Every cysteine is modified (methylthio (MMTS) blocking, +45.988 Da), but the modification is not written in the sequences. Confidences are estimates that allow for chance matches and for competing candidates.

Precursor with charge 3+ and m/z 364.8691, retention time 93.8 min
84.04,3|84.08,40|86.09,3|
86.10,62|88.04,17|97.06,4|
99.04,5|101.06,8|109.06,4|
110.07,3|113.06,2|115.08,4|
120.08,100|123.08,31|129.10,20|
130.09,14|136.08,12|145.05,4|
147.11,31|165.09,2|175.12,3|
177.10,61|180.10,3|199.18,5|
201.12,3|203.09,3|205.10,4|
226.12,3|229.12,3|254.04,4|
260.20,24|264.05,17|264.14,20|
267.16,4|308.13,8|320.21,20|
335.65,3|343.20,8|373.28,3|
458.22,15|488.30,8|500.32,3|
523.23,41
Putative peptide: KDVDFDLIK
Probability correct: 0.99
Runners-up: -
Mods: none; Monoisotopic mass: 1091.5863 Da; Matched intensity: 55%; Bonds covered: 6 of 8; Protein: T-complex protein 1 subunit epsilon (CCT5, P40413); Residues: 217-225; Taxon: Saccharomyces cerevisiae; Measured neutral mass: 1091.585 Da
Labelled peaks:
147.11: y1
260.20: y2
373.28: y3
488.30: y4
343.20: b3
458.22: b4
129.10: y1-H2O
130.09: y1-NH3
226.12: b2-H2O
201.12: internal DL-CO
229.12: internal DL
84.08: K-NH3 immonium
86.10: L/I immonium
88.04: D immonium
120.08: F immonium

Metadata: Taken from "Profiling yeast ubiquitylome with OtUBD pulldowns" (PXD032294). Sampled organism(s): Saccharomyces cerevisiae. Digested with trypsin. The experiment used Q Exactive as its mass spectrometer.